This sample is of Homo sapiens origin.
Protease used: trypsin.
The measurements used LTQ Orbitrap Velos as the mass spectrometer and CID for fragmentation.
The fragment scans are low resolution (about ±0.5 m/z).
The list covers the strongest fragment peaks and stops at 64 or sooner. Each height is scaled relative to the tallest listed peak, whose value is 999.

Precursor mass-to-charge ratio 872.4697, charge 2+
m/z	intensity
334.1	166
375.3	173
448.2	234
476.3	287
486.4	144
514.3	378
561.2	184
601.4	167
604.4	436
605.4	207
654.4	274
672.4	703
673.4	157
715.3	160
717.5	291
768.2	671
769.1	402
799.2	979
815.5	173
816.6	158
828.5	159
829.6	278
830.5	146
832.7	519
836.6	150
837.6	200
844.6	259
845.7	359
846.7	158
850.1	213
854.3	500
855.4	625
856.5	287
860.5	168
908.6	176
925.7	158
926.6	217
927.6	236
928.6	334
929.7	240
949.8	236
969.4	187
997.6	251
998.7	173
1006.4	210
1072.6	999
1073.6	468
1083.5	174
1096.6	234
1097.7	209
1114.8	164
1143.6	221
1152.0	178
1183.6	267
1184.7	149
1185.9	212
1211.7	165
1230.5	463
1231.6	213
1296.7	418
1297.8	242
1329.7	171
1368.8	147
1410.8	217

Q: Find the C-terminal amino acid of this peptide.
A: Glutamate, symbol E.

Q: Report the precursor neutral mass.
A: 1742.925 Da, which is the difference m/z − 1.00728 multiplied by 2.

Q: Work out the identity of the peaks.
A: 1072.6 [y9], 672.4 [b7], 1073.6 [y9 13C], 1230.5 [y11], 1296.7 [b13], 514.3 [b5], 654.4 [b7-H2O], 1183.6 [b12], 1297.8 [b13 13C], 448.2 [y3], 1143.6 [y10], 1410.8 [b14], 1231.6 [y11 13C], 969.4 [b10], 561.2 [y4], 1329.7 [y12], 601.4 [b6], 334.1 [y2], 673.4 [b7 13C], 1184.7 [b12 13C]

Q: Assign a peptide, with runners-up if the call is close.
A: GPFLVSAPLSTIINWE
Match probability: 95%
Could also be: none close

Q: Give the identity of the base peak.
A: That's y9 at m/z 1072.6, in other words the last 9 residues (PLSTIINWE), charge 1+.

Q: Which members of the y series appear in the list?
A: y2, y3, y4, y9, y10, y11 and y12.

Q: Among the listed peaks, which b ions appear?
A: b5, b6, b7, b10, b12, b13 and b14.

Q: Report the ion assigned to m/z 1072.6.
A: The peak at m/z 1072.6 comes from y9, that is, the last 9 residues (PLSTIINWE), charge 1+.